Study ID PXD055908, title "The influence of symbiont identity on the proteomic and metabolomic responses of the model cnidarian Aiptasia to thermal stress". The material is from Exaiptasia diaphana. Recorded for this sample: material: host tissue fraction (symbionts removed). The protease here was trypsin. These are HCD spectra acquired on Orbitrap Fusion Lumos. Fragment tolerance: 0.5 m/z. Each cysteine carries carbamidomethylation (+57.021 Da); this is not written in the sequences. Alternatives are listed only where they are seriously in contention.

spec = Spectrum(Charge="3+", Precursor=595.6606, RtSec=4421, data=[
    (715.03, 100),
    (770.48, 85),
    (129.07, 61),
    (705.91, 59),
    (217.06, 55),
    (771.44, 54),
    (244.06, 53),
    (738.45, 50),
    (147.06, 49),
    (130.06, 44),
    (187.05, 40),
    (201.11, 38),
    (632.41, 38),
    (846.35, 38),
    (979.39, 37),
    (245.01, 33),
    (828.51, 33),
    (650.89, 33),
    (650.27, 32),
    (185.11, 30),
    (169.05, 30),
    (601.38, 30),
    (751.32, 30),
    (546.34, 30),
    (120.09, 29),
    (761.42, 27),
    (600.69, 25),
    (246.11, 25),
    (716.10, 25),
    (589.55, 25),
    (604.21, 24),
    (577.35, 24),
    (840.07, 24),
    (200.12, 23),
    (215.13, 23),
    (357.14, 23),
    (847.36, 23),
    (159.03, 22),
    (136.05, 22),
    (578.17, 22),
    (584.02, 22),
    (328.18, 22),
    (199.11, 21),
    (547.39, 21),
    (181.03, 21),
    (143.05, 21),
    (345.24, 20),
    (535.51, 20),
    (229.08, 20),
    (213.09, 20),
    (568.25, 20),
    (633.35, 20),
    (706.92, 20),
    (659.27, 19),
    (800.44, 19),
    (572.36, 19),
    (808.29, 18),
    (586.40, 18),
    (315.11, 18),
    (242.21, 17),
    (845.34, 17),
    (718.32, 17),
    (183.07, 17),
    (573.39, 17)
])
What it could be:
#1 (ac)-SGGLEVLQLKEEDVVK (confident)
Precursor error: +1.8 ppm | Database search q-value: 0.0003 | Source protein: Small ribosomal subunit protein uS2 (A0A913XE13) | Neutral mass: 1783.960 Da
Labelled peaks: 129.07 = y1-H2O, 147.06 = y1, 159.03 = a2, 169.05 = b2-H2O, 187.05 = b2, 229.08 = y2-NH3, 244.06 = b3, 246.11 = y2, 328.18 = y3-NH3, 345.24 = y3, 357.14 = b4, 600.69 = y10++, 650.27 = y11++, 715.03 = y12++, 718.32 = y6, 761.42 = b14-H2O++, 770.48 = b14++, 800.44 = y14++, 828.51 = y15++, 846.35 = y7, 847.36 = y7 13C